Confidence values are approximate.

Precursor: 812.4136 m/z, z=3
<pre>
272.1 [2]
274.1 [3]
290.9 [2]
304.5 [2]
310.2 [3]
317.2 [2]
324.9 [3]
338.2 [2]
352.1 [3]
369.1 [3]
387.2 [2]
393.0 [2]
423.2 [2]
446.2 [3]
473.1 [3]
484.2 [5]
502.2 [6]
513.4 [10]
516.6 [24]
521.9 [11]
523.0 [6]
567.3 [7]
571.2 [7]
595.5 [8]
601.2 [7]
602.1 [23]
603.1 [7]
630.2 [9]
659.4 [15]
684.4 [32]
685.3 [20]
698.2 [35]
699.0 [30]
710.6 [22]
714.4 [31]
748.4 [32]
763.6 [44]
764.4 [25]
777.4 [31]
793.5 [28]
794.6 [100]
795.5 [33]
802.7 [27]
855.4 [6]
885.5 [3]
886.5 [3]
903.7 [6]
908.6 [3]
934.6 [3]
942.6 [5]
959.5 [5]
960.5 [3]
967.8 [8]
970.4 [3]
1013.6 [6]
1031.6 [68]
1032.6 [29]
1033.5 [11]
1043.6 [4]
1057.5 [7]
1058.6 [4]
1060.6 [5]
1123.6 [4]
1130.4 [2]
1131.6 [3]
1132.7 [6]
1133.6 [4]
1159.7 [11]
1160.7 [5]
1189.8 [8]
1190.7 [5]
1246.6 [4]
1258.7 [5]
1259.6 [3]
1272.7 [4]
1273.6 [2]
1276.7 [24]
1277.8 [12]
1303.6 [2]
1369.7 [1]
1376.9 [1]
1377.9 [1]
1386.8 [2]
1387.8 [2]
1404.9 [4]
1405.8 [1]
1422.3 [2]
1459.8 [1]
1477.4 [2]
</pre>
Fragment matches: 274.1 (b3), 369.1 (b4-18), 387.2 (b4), 484.2 (b5-18), 502.2 (b5), 516.6 (y9(2+)), 521.9 (b10-18(2+)), 595.5 (y11(2+)), 630.2 (b6 or y12-18(2+)), 903.7 (y17(2+)), 934.6 (y8), 959.5 (b9), 960.5 (b9 isotope), 967.8 (y18(2+)), 1013.6 (y9-18), 1031.6 (y9), 1032.6 (y9 isotope), 1043.6 (b10-17), 1060.6 (b10), 1132.7 (y10), 1133.6 (y10 isotope), 1159.7 (b11), 1189.8 (y11), 1190.7 (y11 isotope), 1246.6 (b12), 1276.7 (y12), 1277.8 (y12 isotope), 1404.9 (b14), 1405.8 (b14 isotope)
Assignment: N[+0.9840]GTLDKNSQTVSGTPITQTESKK, 0.98
Mods: deamidation on N1 | Molecular formula: C100H171N29O41 | Theoretical neutral mass: 2434.2187 Da | Explained intensity: 29% | Bond coverage: 11 of 22 | Residues whose order the peaks leave open: N1-T3, N7-Q9, I16-K23

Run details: Organism: Saccharomyces cerevisiae. Conditions of this sample: material: Snf2-GFP affinity purification; extract: GFP nanobody pull-down, in-gel trypsin digest. Digestion protease: trypsin. Analysis was carried out on Orbitrap Fusion. Fragment m/z values are accurate only to about 0.5.